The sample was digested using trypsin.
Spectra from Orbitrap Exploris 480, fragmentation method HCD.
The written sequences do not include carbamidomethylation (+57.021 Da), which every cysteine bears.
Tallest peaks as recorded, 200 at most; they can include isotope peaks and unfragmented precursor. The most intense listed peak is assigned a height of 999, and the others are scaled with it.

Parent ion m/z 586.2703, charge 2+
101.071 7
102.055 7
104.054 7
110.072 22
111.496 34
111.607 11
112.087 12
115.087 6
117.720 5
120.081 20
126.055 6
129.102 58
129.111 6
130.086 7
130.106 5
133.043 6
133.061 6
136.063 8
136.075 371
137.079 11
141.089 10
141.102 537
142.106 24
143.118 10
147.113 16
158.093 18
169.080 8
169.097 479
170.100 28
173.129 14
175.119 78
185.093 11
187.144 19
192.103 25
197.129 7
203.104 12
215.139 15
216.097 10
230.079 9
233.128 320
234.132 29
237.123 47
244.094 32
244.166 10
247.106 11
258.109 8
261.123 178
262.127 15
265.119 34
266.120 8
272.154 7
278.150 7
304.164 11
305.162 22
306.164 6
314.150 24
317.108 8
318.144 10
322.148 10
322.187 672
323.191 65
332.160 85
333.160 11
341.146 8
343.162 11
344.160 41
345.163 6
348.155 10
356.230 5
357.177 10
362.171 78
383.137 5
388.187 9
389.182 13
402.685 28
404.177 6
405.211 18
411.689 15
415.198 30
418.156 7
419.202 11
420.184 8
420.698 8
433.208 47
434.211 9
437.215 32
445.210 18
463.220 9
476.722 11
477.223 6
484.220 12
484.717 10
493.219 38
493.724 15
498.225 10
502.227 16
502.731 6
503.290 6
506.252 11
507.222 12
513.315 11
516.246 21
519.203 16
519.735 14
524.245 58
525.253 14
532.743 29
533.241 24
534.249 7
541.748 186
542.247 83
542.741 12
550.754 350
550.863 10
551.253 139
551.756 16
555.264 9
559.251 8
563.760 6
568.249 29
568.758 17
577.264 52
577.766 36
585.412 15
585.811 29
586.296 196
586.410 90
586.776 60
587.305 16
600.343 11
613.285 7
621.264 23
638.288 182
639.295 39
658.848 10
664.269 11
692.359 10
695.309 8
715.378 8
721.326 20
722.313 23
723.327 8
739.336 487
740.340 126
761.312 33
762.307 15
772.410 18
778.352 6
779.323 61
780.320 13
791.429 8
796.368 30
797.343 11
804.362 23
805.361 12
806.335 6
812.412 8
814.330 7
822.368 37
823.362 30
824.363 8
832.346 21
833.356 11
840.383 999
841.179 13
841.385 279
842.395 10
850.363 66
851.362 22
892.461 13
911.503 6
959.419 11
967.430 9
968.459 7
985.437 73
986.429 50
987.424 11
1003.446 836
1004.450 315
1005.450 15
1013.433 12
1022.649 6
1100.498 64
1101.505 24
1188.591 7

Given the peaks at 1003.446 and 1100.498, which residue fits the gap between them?
The two peaks differ by 97.052; this matches proline (P), residue mass 97.053.

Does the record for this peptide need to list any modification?
No, none to report.

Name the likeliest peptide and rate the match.
APYTTNSDFR
Probability: 0.99

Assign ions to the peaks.
112.09 = imm(R-NH3), 120.08 = imm(F), 136.08 = imm(Y), 137.08 = imm(Y) iso1, 141.10 = a2+, 142.11 = a2+ iso1, 158.09 = y1-NH3+, 169.10 = b2+, 170.10 = b2+ iso1, 175.12 = y1+, 185.09 = internal-TT-H2O, 203.10 = internal-TT, 216.10 = internal-TN, 233.13 = internal-PY-CO, 234.13 = internal-PY-CO iso1, 237.12 = internal-YT-CO, 247.11 = internal-YT-H2O, 261.12 = internal-PY, 262.13 = internal-PY iso1, 265.12 = internal-YT, 266.12 = internal-YT iso1, 304.16 = a3+, 305.16 = y2-NH3+, 306.16 = y2-NH3+ iso1, 314.15 = b3-H2O+, 317.11 = internal-NSD, 322.19 = y2+, 323.19 = y2+ iso1, 332.16 = b3+, 333.16 = b3+ iso1, 344.16 = internal-PYT-H2O, 345.16 = internal-PYT-H2O iso1, 362.17 = internal-PYT, 404.18 = internal-TTNS, 405.21 = a4+, 411.69 = y7-H2O++, 415.20 = b4-H2O+, 418.16 = internal-TNSD, 419.20 = y3-H2O+, 420.18 = y3-NH3+, 420.70 = y7++, 433.21 = b4+, 434.21 = b4+ iso1, 437.22 = y3+, 463.22 = internal-PYTT, 493.22 = y8-H2O++, 493.72 = y8-H2O++ iso1, 502.23 = y8++, 502.73 = y8++ iso1, 507.22 = y4-NH3+, 516.25 = b5-H2O+, 524.25 = y4+, 525.25 = y4+ iso1, 541.75 = y9-H2O++, 542.25 = y9-H2O++ iso1, 550.75 = y9++, 551.25 = y9++ iso1, 551.76 = y9++ iso2, 577.26 = precursor-H2O++, 577.77 = precursor-H2O++ iso1, 621.26 = y5-NH3+, 638.29 = y5+, 639.30 = y5+ iso1, 721.33 = y6-H2O+, 722.31 = y6-NH3+, 739.34 = y6+, 740.34 = y6+ iso1, 822.37 = y7-H2O+, 823.36 = y7-NH3+, 824.36 = y7-NH3+ iso1, 832.35 = b8-H2O+, 833.36 = b8-H2O+ iso1, 840.38 = y7+, 841.39 = y7+ iso1, 842.40 = y7+ iso2, 850.36 = b8+, 851.36 = b8+ iso1, 985.44 = y8-H2O+, 1003.45 = y8+, 1004.45 = y8+ iso1, 1005.45 = y8+ iso2, 1100.50 = y9+, 1101.51 = y9+ iso1

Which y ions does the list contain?
y1, y2, y3, y4, y5, y6, y7, y8 and y9.

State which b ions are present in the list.
b2, b3, b4 and b8.

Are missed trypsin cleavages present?
No missed sites.

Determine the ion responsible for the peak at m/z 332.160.
The signal at m/z 332.160 is annotated b3+: the first 3 residues (APY), charge 1+.